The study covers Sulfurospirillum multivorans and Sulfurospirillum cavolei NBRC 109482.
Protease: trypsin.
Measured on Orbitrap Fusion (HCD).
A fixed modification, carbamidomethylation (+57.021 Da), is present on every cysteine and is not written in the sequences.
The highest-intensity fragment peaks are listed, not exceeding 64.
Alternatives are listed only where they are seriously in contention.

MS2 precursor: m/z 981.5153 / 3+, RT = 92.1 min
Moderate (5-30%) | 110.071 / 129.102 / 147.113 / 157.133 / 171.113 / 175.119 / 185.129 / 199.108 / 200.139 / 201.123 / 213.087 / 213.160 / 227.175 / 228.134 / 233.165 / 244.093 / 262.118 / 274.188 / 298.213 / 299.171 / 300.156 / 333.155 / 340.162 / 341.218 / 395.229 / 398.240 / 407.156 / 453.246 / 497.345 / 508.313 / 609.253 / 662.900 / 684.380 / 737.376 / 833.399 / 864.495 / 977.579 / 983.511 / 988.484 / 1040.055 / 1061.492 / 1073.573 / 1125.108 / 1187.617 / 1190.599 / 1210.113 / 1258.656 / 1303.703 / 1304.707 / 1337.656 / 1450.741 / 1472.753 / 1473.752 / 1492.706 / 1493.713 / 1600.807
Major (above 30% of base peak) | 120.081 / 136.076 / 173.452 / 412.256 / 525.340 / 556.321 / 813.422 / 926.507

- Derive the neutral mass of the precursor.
  2941.524 Da; that is (m/z − 1.00728) times 3.

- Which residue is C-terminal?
  Arginine, R.

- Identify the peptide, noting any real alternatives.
  - ALLNLPNGAITTYQDVANFIEQPNAVR (confidence 0.99)

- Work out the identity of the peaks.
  [(175.12, "y1"), (274.19, "y2"), (556.32, "y5"), (684.38, "y6"), (813.42, "y7"), (926.51, "y8"), (1073.57, "y9"), (1187.62, "y10"), (1258.66, "y11"), (1472.75, "y13"), (1600.81, "y14"), (185.13, "b2"), (298.21, "b3"), (412.26, "b4"), (525.34, "b5"), (864.50, "b9"), (977.58, "b10"), (395.23, "b4-NH3"), (508.31, "b5-NH3"), (157.13, "a2"), (497.35, "a5"), (171.11, "internal VA"), (200.14, "internal LN-CO"), (227.18, "internal LL"), (228.13, "internal LN"), (244.09, "internal QD"), (262.12, "internal NF"), (333.16, "internal ANF"), (340.16, "internal QPN"), (341.22, "internal LLN"), (407.16, "internal YQD"), (453.25, "internal PNGAI"), (120.08, "imm(F)"), (136.08, "imm(Y)"), (1473.75, "y13 isotope")]

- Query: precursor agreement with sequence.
  Calc. m/z 981.5172, error -1.9 ppm.

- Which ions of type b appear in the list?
  b2, b3, b4, b5, b9 and b10.

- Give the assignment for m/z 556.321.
  m/z 556.321 is y5: the last 5 residues (PNAVR), charge 1+.